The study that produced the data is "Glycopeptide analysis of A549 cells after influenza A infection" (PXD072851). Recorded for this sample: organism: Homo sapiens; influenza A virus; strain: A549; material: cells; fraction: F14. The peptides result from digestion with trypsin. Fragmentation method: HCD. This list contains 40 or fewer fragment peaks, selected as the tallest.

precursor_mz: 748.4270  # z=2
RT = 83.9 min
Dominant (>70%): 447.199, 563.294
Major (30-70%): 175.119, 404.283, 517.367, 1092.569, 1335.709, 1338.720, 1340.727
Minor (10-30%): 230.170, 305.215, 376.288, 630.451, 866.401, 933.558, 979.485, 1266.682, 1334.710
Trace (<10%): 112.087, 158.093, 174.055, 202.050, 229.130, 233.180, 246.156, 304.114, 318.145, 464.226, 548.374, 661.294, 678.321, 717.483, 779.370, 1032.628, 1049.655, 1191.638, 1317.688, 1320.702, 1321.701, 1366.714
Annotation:
imm R-NH3: 112.09
y_1-NH3: 158.09
y_1: 175.12
y_2-NH3: 229.13
y_2: 246.16
int. STD: 304.11
intact tag: 305.22
int. VW[+31.9898]: 318.15
a_1: 376.29
b_1: 404.28
y_3-NH3: 447.20
y_3: 464.23
b_2: 517.37
y_4: 563.29
b_3: 630.45
y_5-NH3: 661.29
y_5: 678.32
b_4: 717.48
y_6: 779.37
y_7: 866.40
b_6: 933.56
y_8: 979.49
b_7: 1032.63
y_9: 1092.57
Sequence: [+304.2071]-VLISTDVW[+31.9898]AR
Confidence in the match: 90%
PTMs: a TMTpro tag on the N-terminus and dioxidation on W8
Calculated mass: 1494.8367 Da
Precursor error: +1.8 ppm
Share of listed intensity explained: 66%
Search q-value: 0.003
Source protein: Eukaryotic initiation factor 4A-III (EIF4A3, P38919)
Location: 330-339
Species: Homo sapiens
Measured neutral mass: 1494.839 Da
Stretches of unproven order: none